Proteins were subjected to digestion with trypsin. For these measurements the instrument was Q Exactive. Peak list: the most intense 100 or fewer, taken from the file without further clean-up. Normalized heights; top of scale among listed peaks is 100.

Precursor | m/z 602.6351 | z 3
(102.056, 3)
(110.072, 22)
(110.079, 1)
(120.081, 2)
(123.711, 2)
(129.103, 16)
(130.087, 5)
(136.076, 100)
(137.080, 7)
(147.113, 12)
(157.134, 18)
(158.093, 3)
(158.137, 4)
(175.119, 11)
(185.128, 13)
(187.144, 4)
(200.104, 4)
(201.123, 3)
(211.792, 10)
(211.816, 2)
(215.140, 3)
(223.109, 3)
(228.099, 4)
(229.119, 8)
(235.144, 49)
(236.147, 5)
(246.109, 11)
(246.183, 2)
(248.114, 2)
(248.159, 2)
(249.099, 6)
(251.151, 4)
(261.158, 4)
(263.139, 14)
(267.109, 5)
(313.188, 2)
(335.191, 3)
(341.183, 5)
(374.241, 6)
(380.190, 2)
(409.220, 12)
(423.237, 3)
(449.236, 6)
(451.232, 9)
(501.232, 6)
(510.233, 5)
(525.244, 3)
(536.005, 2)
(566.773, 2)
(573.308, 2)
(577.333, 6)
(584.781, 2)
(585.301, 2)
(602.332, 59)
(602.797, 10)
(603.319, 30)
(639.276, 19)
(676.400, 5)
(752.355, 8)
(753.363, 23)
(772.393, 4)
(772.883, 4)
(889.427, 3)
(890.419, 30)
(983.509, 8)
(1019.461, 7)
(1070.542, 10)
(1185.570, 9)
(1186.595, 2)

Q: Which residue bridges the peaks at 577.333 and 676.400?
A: The observed gap, 99.067, agrees with the residue mass of valine (V), 99.068.

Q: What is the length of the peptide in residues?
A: Number of residues: 17.

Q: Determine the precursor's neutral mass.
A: 1804.883 Da, which is the difference m/z − 1.00728 multiplied by 3.

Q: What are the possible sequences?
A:
#1 VYSGTLDSGSYVKNSTK (99%)

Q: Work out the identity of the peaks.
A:
136.076,imm(Y)
235.144,a2+
129.103,y1-H2O+
263.139,b2+
147.113,y1+
246.109,SGT internal
1070.542,y10+
1185.570,y11+
229.119,LD internal
983.509,y9+
137.080,imm(Y) M+1
449.236,y4+
577.333,y5+
676.400,y6+
236.147,a2+ M+1
130.087,y1-NH3+
772.393,y15++
187.144,TL-CO internal
228.099,SGT-H2O internal
215.140,TL internal
201.123,LD-CO internal
335.191,y3+
584.781,y11-NH3++
248.159,y2+

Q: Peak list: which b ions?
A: b2.

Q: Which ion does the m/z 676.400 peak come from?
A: m/z 676.400 = y6+; the last 6 residues (VKNSTK), charge 1+.

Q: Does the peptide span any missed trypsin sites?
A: Uncut after K13; total 1.

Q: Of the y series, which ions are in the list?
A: y1, y2, y3, y4, y5, y6, y9, y10, y11 and y15.